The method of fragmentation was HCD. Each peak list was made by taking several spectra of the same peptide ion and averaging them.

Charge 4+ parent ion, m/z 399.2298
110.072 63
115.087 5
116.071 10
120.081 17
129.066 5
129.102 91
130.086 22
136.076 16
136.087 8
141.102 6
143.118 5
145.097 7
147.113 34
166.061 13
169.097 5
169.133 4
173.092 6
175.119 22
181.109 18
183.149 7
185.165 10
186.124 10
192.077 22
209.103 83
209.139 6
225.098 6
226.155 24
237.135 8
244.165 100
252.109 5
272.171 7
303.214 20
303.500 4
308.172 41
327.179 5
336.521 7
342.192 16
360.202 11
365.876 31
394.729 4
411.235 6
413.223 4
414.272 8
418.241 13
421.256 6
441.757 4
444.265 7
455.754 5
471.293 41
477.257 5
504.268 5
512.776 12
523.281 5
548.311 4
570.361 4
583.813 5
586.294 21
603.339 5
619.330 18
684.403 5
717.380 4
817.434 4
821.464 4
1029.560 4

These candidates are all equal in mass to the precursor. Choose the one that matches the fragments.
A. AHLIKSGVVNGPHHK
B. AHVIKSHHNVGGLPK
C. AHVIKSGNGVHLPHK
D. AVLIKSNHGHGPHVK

B

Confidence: confident, 99%
Fragment assignments:
y2	244.165
y1-H2O	129.102
b2	209.103
immonium H	110.072
b3	308.172
y5	471.293
y1	147.113
y2-H2O	226.155
y1-NH3	130.086
b12(2+)	619.330
a2	181.109
b9(2+)	512.776
int HV	237.135
y4	414.272
b4	421.256
int SH	225.098
int HV-CO	209.139
y8(2+)	411.235
int HN	252.109
y10(2+)	523.281
b9-NH3(2+)	504.268
b8(2+)	455.754
y7	684.403
b12(3+)	413.223
y6	570.361
p-H2O(4+)	394.729
y8	821.464